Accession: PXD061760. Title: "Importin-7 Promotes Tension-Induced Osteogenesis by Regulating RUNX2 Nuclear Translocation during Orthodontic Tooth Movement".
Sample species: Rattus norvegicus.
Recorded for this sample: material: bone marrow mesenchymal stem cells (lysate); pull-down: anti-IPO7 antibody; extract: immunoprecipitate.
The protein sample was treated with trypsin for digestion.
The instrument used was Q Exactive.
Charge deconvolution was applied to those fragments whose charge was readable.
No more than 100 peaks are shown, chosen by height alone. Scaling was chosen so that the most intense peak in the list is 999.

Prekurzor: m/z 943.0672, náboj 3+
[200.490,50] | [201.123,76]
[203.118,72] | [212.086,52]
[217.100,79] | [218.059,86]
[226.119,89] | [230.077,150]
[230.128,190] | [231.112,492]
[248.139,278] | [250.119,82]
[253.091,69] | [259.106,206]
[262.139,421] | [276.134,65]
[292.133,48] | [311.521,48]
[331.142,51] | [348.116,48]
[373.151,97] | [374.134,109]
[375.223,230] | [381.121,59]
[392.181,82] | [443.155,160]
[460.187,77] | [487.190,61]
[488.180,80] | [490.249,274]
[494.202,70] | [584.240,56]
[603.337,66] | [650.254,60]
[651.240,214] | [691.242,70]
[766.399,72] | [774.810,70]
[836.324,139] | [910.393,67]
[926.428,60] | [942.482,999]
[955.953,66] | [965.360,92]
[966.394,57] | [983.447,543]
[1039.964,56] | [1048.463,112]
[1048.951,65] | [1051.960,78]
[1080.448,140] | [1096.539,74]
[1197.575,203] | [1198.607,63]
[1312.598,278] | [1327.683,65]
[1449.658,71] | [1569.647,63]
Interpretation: QFDNYGEEFTM(ox)HDTIGC(cam)YLDIDK, almost certain
Precursor mass error: +0.3 ppm; Intensity explained: 58%; Backbone bonds with an ion: 14 of 22; From protein: ATP-dependent RNA helicase DDX1 (Ddx1, Q641Y8)
What each peak is:
218.06	internal GC(cam)
230.08	internal DN
248.14	a2
253.09	internal HD
259.11	b2-NH3
262.14	y2
276.13	b2
331.14	internal IGC(cam)
373.15	b3-H2O
374.13	b3-NH3
375.22	y3
381.12	internal GC(cam)Y
392.18	internal YLD
487.19	b4-H2O
488.18	b4-NH3
490.25	y4
494.20	internal IGC(cam)Y
603.34	y5
650.25	b5-H2O
651.24	b5-NH3
766.40	y6
836.32	b7-H2O
926.43	y7
965.36	b8-H2O
983.45	y8
1048.46	y18-CH4SO++
1051.96	y17++
1080.45	y18++
1096.54	y9
1197.58	y10
1312.60	y11
1449.66	y12